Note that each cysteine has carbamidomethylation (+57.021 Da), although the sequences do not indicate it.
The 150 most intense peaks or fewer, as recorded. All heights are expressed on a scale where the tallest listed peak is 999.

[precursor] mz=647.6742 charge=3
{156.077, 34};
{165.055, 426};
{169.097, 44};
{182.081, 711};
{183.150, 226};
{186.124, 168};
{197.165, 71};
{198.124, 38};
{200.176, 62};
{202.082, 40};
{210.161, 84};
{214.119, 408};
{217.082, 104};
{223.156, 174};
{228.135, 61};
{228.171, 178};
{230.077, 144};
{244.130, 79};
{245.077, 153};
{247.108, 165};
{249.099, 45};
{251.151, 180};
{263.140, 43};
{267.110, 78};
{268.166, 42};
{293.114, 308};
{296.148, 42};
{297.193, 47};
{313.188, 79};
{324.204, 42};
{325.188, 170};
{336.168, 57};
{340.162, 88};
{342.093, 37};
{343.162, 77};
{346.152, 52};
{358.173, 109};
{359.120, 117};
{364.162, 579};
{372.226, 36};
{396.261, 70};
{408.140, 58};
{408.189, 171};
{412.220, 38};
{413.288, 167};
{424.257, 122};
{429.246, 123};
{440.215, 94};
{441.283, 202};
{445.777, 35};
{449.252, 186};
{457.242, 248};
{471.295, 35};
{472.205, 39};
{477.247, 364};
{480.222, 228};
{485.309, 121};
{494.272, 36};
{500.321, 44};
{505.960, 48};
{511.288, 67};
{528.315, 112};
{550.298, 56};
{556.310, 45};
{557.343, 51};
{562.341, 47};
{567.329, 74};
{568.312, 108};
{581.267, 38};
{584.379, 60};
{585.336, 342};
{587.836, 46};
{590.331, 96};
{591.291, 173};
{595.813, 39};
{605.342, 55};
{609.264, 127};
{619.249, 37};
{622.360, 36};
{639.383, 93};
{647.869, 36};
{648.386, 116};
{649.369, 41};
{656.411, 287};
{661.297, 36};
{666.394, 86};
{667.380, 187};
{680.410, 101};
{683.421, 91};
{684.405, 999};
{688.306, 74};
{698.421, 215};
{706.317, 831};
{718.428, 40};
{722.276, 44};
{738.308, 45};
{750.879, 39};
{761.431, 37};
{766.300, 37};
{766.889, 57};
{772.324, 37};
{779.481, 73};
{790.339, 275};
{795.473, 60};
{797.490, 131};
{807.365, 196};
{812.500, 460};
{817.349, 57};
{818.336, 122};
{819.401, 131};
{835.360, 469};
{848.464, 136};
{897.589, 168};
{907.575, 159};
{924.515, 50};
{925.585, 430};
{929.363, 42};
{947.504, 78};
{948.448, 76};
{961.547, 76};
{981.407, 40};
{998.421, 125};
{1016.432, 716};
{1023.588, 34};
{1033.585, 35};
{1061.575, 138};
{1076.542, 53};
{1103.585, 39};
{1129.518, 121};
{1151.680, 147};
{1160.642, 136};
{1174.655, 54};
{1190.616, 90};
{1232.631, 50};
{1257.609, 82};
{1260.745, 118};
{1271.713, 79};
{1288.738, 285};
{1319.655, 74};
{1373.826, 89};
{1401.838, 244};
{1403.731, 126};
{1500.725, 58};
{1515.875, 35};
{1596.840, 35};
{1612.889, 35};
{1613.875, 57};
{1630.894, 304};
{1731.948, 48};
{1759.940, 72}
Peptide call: KVNVSGVKIPEHINDEY
Probability correct: 99%
Modifications: none | Elemental formula: C86H137N23O28 | Calculated mass: 1940.0003 Da | Cleavages seen: 12 of 16 | Source protein: Large ribosomal subunit protein eL6 (rpl-6, P47991) | Observed mass: 1940.001 Da | Order taken from the database: K1-V2, N3-V4, P10-E11, I13-N14
Fragment assignments:
182.081  y1
790.339  y6
1016.432  y8
1129.518  y9
1257.609  y10
1500.725  y13
228.171  b2
441.283  b4
528.315  b5
585.336  b6
684.405  b7
812.500  b8
925.585  b9
1151.680  b11
1288.738  b12
1515.875  b14
1630.894  b15
1759.940  b16
293.114  y2-H2O
408.140  y3-H2O
772.324  y6-H2O
998.421  y8-H2O
210.161  b2-H2O
324.204  b3-H2O
325.188  b3-NH3
424.257  b4-NH3
511.288  b5-NH3
567.329  b6-H2O
568.312  b6-NH3
666.394  b7-H2O
667.380  b7-NH3
795.473  b8-NH3
907.575  b9-H2O
1271.713  b12-NH3
1612.889  b15-H2O
1613.875  b15-NH3
200.176  a2
413.288  a4
500.321  a5
557.343  a6
656.411  a7
897.589  a9
1260.745  a12
1731.948  a16
186.124  internal-VN-CO
202.082  internal-ND-CO
214.119  internal-VN
217.082  internal-DE-CO
223.156  internal-HI-CO
228.135  internal-IN
230.077  internal-ND
244.130  internal-VSG
245.077  internal-DE
249.099  internal-EH-H2O
251.151  internal-HI
267.110  internal-EH
313.188  internal-VNV
343.162  internal-IND
346.152  internal-PEH-H2O
358.173  internal-NVSG
359.120  internal-NDE
364.162  internal-PEH
372.226  internal-SGVK
472.205  internal-INDE
477.247  internal-IPEH
480.222  internal-HIND
591.291  internal-PEHIN
706.317  internal-PEHIND

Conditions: The specimen is from Caenorhabditis elegans. Recorded for this sample: strain: syp-4::ha(ie29); gfp::cosa-1(meIs8); genotype: HA-tagged SYP-4, GFP-tagged COSA-1; material: meiotic nuclei from germline; time: young adult (48 hours after L1); medium: peptone-enriched nematode growth medium with E. coli OP50; treatment: bait: anti-HA antibody (SYP-4::HA); extract: anti-HA immunoprecipitation, in-gel digestion. The proteins were cleaved with chymotrypsin.